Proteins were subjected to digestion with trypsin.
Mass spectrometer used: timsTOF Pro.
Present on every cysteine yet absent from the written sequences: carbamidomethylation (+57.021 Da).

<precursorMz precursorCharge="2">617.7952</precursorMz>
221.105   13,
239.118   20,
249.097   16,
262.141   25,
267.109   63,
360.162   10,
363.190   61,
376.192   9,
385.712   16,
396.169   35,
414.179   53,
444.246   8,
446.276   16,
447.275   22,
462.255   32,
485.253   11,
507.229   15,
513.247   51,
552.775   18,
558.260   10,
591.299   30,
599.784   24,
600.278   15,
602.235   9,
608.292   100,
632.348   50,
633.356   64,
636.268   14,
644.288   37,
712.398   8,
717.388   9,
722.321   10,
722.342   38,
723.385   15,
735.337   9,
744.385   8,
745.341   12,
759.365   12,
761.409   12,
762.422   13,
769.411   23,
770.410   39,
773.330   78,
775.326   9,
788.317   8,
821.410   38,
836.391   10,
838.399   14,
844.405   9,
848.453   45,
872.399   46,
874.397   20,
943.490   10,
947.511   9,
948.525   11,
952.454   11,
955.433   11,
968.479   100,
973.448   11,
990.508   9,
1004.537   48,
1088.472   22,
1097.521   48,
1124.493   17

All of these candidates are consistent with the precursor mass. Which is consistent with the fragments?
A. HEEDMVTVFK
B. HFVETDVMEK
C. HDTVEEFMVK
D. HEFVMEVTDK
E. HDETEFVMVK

It is D, HEFVMEVTDK. Counting the matched b and y ions gives 4 for A, 4 for B, 2 for C, 16 for D and 2 for E.

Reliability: firm, 99%
Matched peaks:
- y(8), 968.479
- b(6), 773.330
- b(2), 267.109
- y(3), 363.190
- b(3), 414.179
- b(4), 513.247
- y(9), 1097.521
- b(7), 872.399
- y(7), 821.410
- y(6), 722.342
- b(5), 644.288
- b(3)-H2O, 396.169
- y(4), 462.255
- y(5), 591.299
- y(2), 262.141
- b(9), 1088.472
- a(2), 239.118
- b(2)-H2O, 249.097
- int EFVM, 507.229
- a(6), 745.341
- b(8)-H2O, 955.433
- b(8), 973.448
- a(4), 485.253
- int VME, 360.162
- a(7), 844.405
- y(4)-H2O, 444.246